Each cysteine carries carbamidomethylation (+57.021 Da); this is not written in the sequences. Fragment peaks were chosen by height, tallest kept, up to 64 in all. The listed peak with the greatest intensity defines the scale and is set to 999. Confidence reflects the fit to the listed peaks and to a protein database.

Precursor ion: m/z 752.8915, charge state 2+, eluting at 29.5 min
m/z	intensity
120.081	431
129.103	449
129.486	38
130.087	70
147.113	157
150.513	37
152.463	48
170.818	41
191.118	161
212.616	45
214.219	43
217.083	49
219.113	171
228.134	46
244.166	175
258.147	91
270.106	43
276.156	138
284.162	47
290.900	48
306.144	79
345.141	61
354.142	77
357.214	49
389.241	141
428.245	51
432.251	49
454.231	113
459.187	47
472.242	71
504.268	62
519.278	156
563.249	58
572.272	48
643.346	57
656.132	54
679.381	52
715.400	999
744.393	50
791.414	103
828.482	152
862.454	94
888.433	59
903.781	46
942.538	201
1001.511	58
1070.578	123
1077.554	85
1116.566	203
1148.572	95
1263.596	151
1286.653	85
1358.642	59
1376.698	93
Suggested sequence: KLDASQASSLDIEK
Estimated confidence: 0.90
Competing matches: none in contention
Modified residues: none
Molecular formula: C63H109N17O25
Error: -6.4 ppm
Intensity explained: 36%
Bond coverage: 11 of 13
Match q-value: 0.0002
From protein: Transaldolase (FUG_LOCUS55326, A0A4E9E673)
Neutral mass: 1503.768 Da
Residues whose order the peaks leave open: S5-Q6
Fragment matches: y(1)-H2O 129.103; b(11) 1116.566; y(1) 147.113; y(12) 1263.596; y(3) 389.241; y(2) 276.156; y(7) 791.414; y(11) 1148.572; y(8) 862.454; y(13) 1376.698; y(2)-H2O 258.147; y(10) 1077.554; y(1)-NH3 130.087; y(4) 504.268; b(9) 888.433; b(10) 1001.511; b(6) 643.346; b(4) 428.245; prec-NH3^2 744.393; b(3) 357.214

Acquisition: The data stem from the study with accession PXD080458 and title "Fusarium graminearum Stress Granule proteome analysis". The specimen is from Fusarium graminearum. Stress granule-enriched fraction separated by SDS-PAGE; bands excised and trypsin digested; EASY-nLC-1000 with PepMap C18, 90 min gradient; Q Exactive, positive mode, data-dependent top-10 HCD. Sample conditions: extract: stress granule-enriched fraction. Proteins were digested with trypsin. Run on Q Exactive.